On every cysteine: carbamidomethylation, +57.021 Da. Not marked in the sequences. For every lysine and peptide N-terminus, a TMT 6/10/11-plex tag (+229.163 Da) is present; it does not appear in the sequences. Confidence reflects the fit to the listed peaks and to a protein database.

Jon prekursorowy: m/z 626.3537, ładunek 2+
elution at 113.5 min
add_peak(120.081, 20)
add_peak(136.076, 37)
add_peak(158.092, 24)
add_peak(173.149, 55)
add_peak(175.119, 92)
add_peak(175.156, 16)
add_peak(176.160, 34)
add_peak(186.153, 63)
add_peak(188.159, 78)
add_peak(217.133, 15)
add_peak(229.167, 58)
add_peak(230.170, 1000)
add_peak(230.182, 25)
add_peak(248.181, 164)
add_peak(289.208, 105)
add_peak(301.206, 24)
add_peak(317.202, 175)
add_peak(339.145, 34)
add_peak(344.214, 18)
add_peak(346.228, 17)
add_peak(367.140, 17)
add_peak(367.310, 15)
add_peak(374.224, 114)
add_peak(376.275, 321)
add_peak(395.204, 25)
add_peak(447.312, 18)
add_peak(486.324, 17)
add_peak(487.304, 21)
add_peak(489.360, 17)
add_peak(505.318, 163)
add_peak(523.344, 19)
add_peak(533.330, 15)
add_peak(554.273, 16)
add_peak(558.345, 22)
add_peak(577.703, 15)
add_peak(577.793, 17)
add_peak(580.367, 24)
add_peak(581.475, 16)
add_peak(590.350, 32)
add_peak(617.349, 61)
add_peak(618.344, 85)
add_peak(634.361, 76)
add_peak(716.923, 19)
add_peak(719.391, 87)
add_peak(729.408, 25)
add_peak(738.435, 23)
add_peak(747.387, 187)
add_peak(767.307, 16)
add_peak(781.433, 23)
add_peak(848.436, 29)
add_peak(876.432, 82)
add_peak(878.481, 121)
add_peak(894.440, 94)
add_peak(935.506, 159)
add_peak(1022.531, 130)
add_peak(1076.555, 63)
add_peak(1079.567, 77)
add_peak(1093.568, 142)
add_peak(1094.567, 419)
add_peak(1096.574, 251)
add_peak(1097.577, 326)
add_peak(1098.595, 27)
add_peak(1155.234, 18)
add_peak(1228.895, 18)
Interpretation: SGPFEEK
Probability correct: 99%
Elemental formula: C51[13C]8H92N10[15N]2O17
Theoretical neutral mass: 1250.6912 Da
Precursor error: +1.3 ppm
Share of listed intensity explained: 52%
Cleavages seen: 6 of 6
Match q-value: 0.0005
From protein: Large ribosomal subunit protein uL2m (MRPL2, Q5T653)
Position in protein: 119-125
Residues whose order the peaks leave open: none
Ions assigned: 376.275 -> y1 +K | 505.318 -> y2 +E | 634.361 -> y3 +E | 781.433 -> y4 +F | 878.481 -> y5 +P | 935.506 -> y6 +G | 317.202 -> b1 +S | 374.224 -> b2 +G | 618.344 -> b4 +PF | 747.387 -> b5 +E | 876.432 -> b6 +E | 487.304 -> y2-H2O | 289.208 -> a1 | 346.228 -> a2 | 590.350 -> a4 | 719.391 -> a5 | 848.436 -> a6 | 617.349 -> p-H2O(2+) | 120.081 -> imm. F | 230.170 -> intact tag

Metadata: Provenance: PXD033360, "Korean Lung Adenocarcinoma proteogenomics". Sample species: Homo sapiens. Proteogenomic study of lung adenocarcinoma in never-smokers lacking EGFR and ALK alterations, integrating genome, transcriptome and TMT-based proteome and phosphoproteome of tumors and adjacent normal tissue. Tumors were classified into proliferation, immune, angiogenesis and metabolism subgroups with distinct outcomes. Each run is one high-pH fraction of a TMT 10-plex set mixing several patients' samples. Experimental condition: material: lung tissue; clinical group: never-smoker lung adenocarcinoma without EGFR or ALK alteration; extract: tryptic peptides, high-pH reversed-phase fraction, global proteome; fraction: 10. Enzyme used for proteolysis: trypsin. MS instrument: Q Exactive | fragmentation: HCD.